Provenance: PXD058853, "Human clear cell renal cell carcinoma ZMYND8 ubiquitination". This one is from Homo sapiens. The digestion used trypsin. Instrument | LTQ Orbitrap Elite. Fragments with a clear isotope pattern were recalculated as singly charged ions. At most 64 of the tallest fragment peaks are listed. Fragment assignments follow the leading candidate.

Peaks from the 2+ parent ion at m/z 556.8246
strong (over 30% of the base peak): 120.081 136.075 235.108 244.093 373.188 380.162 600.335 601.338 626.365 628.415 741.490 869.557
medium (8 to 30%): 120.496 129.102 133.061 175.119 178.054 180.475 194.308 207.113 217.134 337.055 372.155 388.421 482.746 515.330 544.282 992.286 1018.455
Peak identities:
175.119  y1
244.093  b2
372.155  b3
515.330  y4
628.415  y5
869.557  y7
Matches:
1) DQQLIQVIR: 0.99
Elemental formula: C48H85N15O15
Calculated monoisotopic mass: 1111.6350 Da
Precursor mass error: -0.3 ppm
Backbone bonds with an ion: 5 of 8
Source protein: Cleavage and polyadenylation specificity factor subunit 7 (CPSF7, Q8N684)
Measured neutral mass: 1111.635 Da
Peptide ends: one end was not made by the enzyme
Order not shown by the fragments: D1-Q2, Q6-I8